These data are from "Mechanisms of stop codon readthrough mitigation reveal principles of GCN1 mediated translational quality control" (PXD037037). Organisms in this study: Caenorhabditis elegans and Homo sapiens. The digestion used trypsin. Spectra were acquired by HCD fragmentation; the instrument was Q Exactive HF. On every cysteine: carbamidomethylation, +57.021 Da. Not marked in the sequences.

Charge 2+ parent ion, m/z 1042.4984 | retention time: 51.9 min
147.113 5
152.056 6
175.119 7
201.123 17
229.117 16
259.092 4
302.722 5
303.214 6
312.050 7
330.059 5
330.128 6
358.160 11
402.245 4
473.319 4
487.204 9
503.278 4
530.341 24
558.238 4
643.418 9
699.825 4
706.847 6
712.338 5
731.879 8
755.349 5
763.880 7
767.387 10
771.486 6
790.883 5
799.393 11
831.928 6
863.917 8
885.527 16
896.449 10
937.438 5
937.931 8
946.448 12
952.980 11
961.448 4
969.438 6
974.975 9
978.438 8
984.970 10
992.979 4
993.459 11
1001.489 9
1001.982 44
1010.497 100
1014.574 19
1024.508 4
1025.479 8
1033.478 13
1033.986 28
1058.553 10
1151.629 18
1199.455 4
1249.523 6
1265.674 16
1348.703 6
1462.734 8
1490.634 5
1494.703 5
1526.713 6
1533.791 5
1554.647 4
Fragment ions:
- y1, 147.113
- y2, 303.214
- y4, 473.319
- y5, 530.341
- y6, 643.418
- y7, 771.486
- y8, 885.527
- y9, 1014.574
- y10, 1151.629
- y11, 1265.674
- y12^2, 706.847
- y13^2, 763.880
- y14^2, 799.393
- y15^2, 863.917
- y17^2, 984.970
- b2, 229.117
- b3, 358.160
- b4, 487.204
- b5, 558.238
- b10, 1199.455
- b13, 1554.647
- b17^2, 969.438
- y12-CH4SO, 1348.703
- y13-CH4SO^2, 731.879
- y14-CH4SO, 1533.791
- y14-NH3^2, 790.883
- y17-CH4SO^2, 952.980
- a2, 201.123
- p-CH4SO^2, 1010.497
- p-H2O^2, 1033.478
- p-NH3^2, 1033.986
- internal EE, 259.092
- internal EEA, 330.128
Peptide call: DLEEANM(ox)NHENQLGGLRK - 0.99
Chemical formula: C84H138N28O32S
Monoisotopic mass: 2082.9753 Da
Error: +3.3 ppm
Intensity explained: 63%
Protein: Myosin-4 (unc-54, P02566)
Measured neutral mass: 2082.982 Da
Order taken from the database: G15-L16